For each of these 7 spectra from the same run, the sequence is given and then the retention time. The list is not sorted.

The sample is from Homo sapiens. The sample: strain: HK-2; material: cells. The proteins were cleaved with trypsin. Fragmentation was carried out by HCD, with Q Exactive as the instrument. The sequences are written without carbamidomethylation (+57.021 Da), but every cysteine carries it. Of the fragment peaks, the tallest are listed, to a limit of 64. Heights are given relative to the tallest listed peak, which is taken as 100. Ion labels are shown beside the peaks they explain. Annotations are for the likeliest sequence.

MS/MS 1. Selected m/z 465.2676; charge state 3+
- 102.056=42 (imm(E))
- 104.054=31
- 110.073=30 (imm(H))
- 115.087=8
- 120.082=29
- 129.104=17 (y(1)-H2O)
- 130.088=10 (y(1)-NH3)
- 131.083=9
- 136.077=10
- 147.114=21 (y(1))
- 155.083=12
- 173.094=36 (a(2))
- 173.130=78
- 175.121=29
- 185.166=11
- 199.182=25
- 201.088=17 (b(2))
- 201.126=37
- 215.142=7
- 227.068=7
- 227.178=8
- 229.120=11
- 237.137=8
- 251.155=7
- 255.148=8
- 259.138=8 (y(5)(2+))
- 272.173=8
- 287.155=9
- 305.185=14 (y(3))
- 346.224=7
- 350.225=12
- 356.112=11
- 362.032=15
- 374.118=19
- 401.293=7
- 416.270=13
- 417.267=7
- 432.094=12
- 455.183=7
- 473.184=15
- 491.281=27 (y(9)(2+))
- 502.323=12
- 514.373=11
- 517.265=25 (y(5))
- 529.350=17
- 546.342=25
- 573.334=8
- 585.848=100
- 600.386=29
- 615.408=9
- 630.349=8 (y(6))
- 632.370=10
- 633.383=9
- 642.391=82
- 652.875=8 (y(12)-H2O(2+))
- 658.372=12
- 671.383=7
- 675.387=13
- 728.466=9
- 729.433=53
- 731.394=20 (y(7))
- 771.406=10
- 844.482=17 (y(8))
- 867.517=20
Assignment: AEIVHLTLPDGTK (near certain, 99%)
Recorded at 45.1 min

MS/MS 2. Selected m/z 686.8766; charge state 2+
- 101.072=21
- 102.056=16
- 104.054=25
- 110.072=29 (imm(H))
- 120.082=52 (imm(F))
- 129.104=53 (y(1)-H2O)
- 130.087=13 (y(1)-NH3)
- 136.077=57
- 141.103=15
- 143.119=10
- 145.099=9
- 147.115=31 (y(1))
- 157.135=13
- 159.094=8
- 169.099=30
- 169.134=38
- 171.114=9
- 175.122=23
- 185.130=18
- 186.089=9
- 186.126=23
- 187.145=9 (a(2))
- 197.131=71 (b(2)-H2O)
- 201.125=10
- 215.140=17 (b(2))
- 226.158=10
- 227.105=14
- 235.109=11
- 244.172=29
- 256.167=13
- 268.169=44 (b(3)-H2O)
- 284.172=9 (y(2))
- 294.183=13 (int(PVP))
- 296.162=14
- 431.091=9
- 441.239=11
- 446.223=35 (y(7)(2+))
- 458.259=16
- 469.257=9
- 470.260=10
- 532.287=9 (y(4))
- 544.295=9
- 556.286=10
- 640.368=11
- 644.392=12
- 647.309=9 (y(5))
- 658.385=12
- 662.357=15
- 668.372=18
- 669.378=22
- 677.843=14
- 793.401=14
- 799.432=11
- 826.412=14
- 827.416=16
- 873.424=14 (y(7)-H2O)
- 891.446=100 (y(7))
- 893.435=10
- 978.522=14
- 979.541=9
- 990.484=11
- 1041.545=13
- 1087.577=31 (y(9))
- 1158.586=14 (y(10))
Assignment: ITAPVPFDFTHK (near certain, 99%)
Recorded at 66.4 min

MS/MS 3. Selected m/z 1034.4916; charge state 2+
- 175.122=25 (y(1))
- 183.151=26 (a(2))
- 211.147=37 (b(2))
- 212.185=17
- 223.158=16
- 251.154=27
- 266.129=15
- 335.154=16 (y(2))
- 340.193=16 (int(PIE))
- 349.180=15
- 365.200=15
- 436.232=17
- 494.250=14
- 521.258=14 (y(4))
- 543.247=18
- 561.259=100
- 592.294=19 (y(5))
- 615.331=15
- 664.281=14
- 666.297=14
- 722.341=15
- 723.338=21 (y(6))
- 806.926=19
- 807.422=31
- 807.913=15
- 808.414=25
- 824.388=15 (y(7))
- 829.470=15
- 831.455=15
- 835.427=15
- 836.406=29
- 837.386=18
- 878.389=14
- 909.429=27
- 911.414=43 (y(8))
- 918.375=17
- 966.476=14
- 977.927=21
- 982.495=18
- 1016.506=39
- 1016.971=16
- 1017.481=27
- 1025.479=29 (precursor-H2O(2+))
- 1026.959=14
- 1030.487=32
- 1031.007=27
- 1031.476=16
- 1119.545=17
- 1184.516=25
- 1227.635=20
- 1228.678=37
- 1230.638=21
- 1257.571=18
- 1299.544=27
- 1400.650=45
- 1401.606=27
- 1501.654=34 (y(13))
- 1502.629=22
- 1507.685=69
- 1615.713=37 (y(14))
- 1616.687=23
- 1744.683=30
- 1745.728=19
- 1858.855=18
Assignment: LPIENTTDCLSTMASVCR (near certain, 99%)
Recorded at 66.8 min

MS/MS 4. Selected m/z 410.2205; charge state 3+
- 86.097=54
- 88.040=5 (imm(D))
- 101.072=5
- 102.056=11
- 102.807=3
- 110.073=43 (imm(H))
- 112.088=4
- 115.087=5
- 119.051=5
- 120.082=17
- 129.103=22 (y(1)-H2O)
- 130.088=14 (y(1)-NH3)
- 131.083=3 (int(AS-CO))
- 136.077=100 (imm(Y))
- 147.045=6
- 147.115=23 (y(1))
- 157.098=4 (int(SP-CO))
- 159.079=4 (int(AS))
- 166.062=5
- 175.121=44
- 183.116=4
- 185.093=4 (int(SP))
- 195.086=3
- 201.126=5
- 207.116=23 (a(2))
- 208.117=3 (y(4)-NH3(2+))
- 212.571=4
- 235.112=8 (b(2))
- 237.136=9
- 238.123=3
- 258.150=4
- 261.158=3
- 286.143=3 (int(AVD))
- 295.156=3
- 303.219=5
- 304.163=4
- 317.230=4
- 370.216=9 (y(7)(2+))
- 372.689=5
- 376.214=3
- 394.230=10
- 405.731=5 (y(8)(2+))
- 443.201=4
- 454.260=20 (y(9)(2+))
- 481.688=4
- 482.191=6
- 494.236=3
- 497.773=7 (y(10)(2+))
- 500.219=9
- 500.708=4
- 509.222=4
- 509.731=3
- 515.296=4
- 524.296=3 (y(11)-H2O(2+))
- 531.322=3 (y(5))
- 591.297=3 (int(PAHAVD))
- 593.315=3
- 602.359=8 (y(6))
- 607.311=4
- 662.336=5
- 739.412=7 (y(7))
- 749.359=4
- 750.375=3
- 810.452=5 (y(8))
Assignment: YASPAHAVDAVK (near certain, 99%)
Recorded at 18.1 min

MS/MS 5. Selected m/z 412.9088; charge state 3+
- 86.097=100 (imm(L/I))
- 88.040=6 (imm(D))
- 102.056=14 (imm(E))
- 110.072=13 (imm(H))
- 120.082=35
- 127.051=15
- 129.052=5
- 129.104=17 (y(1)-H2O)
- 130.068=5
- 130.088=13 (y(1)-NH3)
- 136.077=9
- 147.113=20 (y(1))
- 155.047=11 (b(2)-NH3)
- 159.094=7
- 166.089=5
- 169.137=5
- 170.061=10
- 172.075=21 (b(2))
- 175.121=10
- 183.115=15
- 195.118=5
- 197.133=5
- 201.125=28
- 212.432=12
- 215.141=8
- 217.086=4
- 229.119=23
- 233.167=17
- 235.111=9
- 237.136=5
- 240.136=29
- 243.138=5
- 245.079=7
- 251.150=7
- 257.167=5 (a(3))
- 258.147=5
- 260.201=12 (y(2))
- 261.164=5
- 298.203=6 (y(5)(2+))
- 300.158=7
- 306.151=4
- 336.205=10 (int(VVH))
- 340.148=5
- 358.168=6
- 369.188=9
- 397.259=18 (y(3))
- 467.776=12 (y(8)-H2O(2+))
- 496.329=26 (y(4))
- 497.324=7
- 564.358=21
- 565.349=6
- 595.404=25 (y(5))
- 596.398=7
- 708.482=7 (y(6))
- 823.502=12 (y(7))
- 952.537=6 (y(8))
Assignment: GNIEDLVVHIK (near certain, 99%)
Recorded at 55.1 min

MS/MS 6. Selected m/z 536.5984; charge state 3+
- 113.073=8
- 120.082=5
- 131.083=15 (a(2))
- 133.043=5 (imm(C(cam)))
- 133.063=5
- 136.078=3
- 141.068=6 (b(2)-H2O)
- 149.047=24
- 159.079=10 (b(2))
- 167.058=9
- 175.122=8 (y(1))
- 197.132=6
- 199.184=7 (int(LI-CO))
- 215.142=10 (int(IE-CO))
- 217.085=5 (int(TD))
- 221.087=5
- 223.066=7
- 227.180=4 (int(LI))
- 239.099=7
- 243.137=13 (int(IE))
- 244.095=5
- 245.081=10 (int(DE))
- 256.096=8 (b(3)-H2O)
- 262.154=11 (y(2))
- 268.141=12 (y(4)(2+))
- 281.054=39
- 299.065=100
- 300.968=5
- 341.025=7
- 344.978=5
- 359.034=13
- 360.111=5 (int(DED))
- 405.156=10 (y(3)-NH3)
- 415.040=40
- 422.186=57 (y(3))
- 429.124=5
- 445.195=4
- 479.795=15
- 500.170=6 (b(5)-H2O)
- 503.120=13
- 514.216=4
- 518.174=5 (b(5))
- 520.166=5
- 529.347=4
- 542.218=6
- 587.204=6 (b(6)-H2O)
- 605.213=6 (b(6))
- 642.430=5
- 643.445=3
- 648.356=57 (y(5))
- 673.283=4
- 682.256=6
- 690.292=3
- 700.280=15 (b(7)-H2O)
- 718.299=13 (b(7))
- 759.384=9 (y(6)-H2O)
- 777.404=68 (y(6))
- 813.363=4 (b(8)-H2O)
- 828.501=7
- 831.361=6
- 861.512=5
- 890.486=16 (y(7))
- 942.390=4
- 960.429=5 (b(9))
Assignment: GTDEDSLIEIICSR (near certain, 99%)
Recorded at 93.4 min

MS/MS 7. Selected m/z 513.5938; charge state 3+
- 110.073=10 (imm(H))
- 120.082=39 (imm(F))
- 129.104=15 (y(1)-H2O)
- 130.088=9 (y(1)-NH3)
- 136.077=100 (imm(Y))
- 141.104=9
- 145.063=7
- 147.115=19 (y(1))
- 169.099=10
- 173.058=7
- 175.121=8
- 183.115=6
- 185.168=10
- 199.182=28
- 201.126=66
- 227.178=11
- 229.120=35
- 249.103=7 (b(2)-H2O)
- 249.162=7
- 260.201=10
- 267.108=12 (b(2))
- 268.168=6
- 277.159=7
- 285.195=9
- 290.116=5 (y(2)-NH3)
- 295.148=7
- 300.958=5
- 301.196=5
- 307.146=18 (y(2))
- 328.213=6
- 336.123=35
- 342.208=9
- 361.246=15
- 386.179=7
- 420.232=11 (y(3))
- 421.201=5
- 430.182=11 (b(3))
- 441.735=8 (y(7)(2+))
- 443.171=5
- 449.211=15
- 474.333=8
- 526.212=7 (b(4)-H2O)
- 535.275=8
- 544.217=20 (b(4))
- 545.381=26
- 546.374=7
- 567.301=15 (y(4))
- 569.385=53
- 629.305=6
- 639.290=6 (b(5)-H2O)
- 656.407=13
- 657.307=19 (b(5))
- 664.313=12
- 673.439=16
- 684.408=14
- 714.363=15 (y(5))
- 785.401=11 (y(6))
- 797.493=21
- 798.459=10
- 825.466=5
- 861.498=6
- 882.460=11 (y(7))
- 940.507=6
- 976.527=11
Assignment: EHYNIPAFFLCK (near certain, 99%)
Recorded at 81.5 min